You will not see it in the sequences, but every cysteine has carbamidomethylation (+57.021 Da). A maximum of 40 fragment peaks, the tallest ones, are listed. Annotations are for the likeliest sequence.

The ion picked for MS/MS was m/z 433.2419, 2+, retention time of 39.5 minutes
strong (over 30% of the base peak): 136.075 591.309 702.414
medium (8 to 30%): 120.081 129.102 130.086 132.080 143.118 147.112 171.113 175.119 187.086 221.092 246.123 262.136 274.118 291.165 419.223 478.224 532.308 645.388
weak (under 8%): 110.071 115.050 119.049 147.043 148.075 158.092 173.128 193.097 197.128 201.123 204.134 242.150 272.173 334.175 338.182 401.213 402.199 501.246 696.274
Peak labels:
m/z 129.102: y1-18
m/z 130.086: y1-17
m/z 136.075: imm(Y)
m/z 143.118: internal GL-28
m/z 147.112: y1
m/z 171.113: internal GL
m/z 193.097: a2
m/z 204.134: y2
m/z 221.092: b2
m/z 242.150: internal LQ
m/z 291.165: y3
m/z 334.175: b3
m/z 401.213: y4-18
m/z 402.199: y4-17
m/z 419.223: y4
m/z 532.308: y5
m/z 645.388: y6
m/z 702.414: y7
Peptide: YGLLQSGK
Assignment confidence: very high
Mods: none
Intensity explained: 56%
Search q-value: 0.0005
Stretches of unproven order: none

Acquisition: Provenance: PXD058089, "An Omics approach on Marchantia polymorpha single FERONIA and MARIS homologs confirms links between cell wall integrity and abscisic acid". Source species: Marchantia polymorpha. enzyme=trypsin. Spectra from Q Exactive Plus, fragmentation method HCD.